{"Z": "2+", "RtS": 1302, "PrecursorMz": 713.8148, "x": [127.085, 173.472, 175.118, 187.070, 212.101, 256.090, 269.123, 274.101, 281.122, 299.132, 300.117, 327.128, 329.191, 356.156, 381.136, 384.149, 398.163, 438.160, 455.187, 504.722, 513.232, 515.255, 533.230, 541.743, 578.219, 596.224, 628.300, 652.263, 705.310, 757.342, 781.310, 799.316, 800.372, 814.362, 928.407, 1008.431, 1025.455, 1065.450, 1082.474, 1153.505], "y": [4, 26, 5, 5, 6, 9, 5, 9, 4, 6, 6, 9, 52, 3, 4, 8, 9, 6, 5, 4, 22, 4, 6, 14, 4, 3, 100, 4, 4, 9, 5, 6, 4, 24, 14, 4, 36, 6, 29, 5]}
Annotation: y1 = 175.118 | b2 = 187.070 | internal PN = 212.101 | b3-H2O = 256.090 | internal GPN = 269.123 | b3 = 274.101 | internal GEP(+15.99) = 300.117 | b4-H2O = 327.128 | y3 = 329.191 | b5-H2O = 384.149 | internal PNGE = 398.163 | y10-NH3^2+ = 504.722 | y10^2+ = 513.232 | y5 = 515.255 | y11-NH3^2+ = 533.230 | y11^2+ = 541.743 | b7-NH3 = 596.224 | y6 = 628.300 | b8-H2O = 652.263 | y7 = 757.342 | b9-H2O = 781.310 | b9 = 799.316 | y8 = 814.362 | y9 = 928.407 | y10-NH3 = 1008.431 | y10 = 1025.455 | y11-NH3 = 1065.450 | y11 = 1082.474 | y12 = 1153.505
Likeliest peptide: EGSAGPNGEP(+15.99)GEPGR
Est. probability: 0.90
Runners-up: none
Mods: oxidation on P10; Formula: C56H87N19O25; Theoretical neutral mass: 1425.6120 Da; Error: +2.1 ppm; Matched intensity: 86%; Organism: Labeo rohita

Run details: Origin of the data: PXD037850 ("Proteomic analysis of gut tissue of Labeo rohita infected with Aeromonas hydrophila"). Species sampled: Labeo rohita. Conditions of this sample: material: intestine tissue; treatment: vehicle (PBS injection); time: 48 hours post infection. The proteins underwent trypsin digestion. Instrument: Orbitrap Fusion, HCD.